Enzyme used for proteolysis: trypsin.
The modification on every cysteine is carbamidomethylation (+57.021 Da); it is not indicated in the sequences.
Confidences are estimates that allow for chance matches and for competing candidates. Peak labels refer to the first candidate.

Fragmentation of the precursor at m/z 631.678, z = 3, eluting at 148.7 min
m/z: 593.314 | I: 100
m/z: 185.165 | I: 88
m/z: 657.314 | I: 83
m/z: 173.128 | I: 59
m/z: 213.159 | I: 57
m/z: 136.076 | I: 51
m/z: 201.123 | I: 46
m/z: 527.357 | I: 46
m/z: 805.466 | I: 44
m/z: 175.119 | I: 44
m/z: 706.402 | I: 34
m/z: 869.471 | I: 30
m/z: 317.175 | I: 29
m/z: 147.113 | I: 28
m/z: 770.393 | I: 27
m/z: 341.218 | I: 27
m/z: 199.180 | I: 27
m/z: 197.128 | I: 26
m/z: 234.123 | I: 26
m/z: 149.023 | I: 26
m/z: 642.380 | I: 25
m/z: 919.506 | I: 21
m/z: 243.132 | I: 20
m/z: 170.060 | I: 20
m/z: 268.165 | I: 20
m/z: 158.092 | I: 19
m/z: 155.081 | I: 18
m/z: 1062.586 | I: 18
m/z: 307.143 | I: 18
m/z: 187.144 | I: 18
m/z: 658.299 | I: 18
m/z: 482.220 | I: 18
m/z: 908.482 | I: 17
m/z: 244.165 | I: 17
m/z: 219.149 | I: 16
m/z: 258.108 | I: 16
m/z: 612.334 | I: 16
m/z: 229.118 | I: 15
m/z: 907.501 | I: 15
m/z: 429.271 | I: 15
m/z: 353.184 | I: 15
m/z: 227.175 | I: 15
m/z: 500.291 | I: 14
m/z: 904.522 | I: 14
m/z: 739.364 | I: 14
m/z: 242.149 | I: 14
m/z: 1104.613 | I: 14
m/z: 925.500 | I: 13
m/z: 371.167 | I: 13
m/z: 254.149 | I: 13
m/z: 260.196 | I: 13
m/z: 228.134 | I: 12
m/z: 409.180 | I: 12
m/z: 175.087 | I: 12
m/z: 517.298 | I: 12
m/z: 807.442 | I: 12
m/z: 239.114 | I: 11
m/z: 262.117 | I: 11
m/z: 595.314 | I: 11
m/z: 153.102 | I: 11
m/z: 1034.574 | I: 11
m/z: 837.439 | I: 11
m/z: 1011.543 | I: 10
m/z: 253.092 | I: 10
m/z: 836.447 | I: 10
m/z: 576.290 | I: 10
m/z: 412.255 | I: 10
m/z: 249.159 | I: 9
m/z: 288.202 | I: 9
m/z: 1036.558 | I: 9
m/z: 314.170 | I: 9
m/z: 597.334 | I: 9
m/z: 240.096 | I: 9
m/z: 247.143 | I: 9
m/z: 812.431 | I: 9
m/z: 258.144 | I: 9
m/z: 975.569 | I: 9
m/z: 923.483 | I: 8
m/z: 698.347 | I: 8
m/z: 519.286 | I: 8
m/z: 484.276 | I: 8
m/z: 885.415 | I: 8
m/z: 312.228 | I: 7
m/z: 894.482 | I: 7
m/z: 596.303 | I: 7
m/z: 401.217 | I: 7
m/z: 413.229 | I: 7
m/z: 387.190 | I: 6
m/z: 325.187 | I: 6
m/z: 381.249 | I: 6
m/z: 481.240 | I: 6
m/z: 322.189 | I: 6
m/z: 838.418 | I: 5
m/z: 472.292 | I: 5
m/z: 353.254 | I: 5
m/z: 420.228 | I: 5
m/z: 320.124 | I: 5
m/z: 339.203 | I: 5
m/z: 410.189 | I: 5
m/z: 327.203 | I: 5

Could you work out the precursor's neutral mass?
1892.012 Da, the result of (m/z minus 1.00728) times 3.

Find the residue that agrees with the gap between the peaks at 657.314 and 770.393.
The residue mass of leucine or isoleucine (L/I) is 113.084, which matches the gap of 113.079.

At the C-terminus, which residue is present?
Arginine, i.e. R.

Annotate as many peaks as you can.
y1 = 175.119, y3 = 413.229, y5 = 657.314, y6 = 770.393, y7 = 869.471, b2 = 242.149, b5 = 612.334, b8 = 925.500, y1-17 = 158.092, y5-64 = 593.314, y6-64 = 706.402, y7-64 = 805.466, y9-64 = 975.569, y10-64 = 1104.613, y10-17^2 = 576.290, b3-17 = 353.184, b4-18 = 481.240, b4-17 = 482.220, b5-17 = 595.314, b7-18 = 836.447, b7-17 = 837.439, b8-18 = 907.501, b8-17 = 908.482

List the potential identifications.
#1 QIQELIEAVVLPM(+15.99)THR | 0.99

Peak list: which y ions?
y1, y3, y5, y6 and y7.

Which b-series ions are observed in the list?
b2, b5 and b8.

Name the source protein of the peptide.
26S protease regulatory subunit 6a, putative (G4M0R9), residues 183 to 198 (shared; other genes: 2).

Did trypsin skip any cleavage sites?
No, none.